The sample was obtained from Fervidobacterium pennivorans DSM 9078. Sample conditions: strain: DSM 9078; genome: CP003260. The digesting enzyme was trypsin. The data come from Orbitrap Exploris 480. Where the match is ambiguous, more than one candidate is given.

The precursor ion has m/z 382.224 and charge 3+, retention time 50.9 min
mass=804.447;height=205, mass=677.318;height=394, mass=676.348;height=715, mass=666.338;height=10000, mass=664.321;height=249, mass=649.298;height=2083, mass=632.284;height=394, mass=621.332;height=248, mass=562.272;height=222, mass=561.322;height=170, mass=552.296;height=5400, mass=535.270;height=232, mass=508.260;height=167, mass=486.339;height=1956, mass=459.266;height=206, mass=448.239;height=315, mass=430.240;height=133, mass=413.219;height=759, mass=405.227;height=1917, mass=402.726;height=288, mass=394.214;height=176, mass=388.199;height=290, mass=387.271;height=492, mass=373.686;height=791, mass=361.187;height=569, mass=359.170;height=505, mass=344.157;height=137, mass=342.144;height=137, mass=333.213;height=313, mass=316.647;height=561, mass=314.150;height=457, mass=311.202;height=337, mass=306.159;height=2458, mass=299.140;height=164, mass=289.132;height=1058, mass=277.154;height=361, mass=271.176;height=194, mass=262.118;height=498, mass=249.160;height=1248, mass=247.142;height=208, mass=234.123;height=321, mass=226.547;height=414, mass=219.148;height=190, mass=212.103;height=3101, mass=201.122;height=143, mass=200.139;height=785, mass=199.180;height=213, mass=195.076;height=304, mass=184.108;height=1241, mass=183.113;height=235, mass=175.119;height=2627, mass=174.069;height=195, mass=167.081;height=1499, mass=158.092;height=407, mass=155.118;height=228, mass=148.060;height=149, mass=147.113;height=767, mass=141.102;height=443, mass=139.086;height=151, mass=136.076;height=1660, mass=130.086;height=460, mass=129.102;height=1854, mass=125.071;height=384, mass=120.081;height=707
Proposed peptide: NILKDLDSVK - 90%
Elemental formula: C50H89N13O17
Explained intensity: 11%
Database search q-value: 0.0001
Organism: Fervidobacterium pennivorans
Order not shown by the fragments: N1-I2, S8-V9
Fragment matches:
* 147.11 = y1+ +K
* 333.21 = y3+ +SV
* 448.24 = y4+ +D
* 561.32 = y5+ +L
* 676.35 = y6+ +D
* 804.45 = y7+ +K
* 402.73 = y7++
* 459.27 = y8++ +L
* 129.10 = y1-H2O+
* 130.09 = y1-NH3+
* 394.21 = y7-NH3++
* 200.14 = a2+